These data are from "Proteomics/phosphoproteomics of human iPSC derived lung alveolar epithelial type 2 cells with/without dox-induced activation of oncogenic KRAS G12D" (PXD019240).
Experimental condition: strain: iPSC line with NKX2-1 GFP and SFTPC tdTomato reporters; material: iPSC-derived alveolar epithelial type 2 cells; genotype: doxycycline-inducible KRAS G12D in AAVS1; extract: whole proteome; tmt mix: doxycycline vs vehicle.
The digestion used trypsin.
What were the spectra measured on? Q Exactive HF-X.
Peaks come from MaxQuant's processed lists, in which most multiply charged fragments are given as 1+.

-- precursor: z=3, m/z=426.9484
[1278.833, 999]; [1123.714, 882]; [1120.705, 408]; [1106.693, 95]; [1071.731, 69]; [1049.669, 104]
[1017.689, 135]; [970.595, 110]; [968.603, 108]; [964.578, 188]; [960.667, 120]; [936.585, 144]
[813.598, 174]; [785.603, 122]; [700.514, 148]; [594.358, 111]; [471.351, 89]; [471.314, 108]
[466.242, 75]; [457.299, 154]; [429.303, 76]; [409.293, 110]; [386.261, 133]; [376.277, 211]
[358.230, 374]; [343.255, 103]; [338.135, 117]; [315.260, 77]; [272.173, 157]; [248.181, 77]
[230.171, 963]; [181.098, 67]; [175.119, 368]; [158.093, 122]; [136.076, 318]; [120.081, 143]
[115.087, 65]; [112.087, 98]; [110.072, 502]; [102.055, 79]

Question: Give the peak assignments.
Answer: 1278.833 precursor, 230.171 intact tag, 175.119 y1, 813.598 b3, 700.514 b2, 936.585 y6, 120.081 immonium F, 1017.689 b5, 158.093 y1-NH3, 785.603 a3, 960.667 b4, 343.255 b1, 112.087 immonium R-NH3, 315.260 a1, 466.242 y4

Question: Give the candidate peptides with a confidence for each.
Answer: [TMT6plex]-IK[TMT6plex]IFGSR
Estimated confidence: 0.99
Could also be: -

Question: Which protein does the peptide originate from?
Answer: T-complex protein 1 subunit beta (CCT2, P78371), residues 249 to 255.

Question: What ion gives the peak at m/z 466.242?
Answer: For m/z 466.242, the assignment is y4: the last 4 residues (FGSR), charge 1+.

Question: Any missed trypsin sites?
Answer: 1 skipped, after K2.

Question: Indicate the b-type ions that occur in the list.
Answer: b1, b2, b3, b4 and b5.